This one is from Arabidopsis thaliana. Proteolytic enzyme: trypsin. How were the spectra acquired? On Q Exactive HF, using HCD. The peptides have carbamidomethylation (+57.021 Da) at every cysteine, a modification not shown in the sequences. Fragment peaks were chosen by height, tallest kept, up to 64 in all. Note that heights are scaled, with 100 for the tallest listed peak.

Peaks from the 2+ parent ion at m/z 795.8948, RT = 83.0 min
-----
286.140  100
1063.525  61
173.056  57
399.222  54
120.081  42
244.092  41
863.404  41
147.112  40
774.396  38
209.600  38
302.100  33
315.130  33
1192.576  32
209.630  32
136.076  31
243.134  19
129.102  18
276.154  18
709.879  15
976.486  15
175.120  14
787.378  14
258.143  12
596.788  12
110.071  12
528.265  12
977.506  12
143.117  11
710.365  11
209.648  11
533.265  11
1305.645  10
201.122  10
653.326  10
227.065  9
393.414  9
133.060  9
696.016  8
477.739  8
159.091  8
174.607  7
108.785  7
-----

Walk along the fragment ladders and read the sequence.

Charge 2+ and m/z 795.8948 put the neutral mass of the precursor at 1589.775 Da.

y series, C-terminal residue first, counted from water plus a proton (19.018):
y1 147.112: +128.094 = K
y2 276.154: +129.042 = E
y4 533.265: +257.111 = perhaps A + W, or E + Q (order unknown)
y? 863.404: +330.139 = an unread stretch
y? 976.486: +113.082 = L/I
y? 1063.525: +87.039 = S
y? 1192.576: +129.051 = E
y? 1305.645: +113.069 = L/I
Step from the final y ion to the whole peptide (MH+): 285.14 = perhaps E + R, or V + W (order unknown)

b series, N-terminal residue first, counted from a proton (1.007):
b? 173.056: +172.049 = perhaps D + G (order unknown)
b? 286.140: +113.084 = L/I
b? 399.222: +113.082 = L/I
b? 528.265: +129.043 = E

What the steps support is <172.049>LLESL<330.139><257.111>EK; they leave the rest open. Read L as L or I.

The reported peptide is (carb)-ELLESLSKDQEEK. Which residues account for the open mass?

The gap of 172.049 is (carb)-E, calculated 172.048.
The gap of 330.139 is SKD, calculated 330.154.
The gap of 257.111 is QE, calculated 257.101.
Total: 1589.778 Da calculated, 1589.775 Da from the precursor.

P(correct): 0.90
Explained peaks: 129.102 is y1-H2O, 147.112 is y1, 173.056 is b1, 201.122 is internal-SL, 243.134 is internal-LE, 244.092 is internal-DQ, 258.143 is a2, 276.154 is y2, 286.140 is b2, 399.222 is b3, 528.265 is b4, 533.265 is y4, 596.788 is y10 2+, 653.326 is y11 2+, 709.879 is y12 2+, 710.365 is b6-H2O, 787.378 is precursor-NH3 2+, 863.404 is y7, 976.486 is y8, 1063.525 is y9, 1192.576 is y10, 1305.645 is y11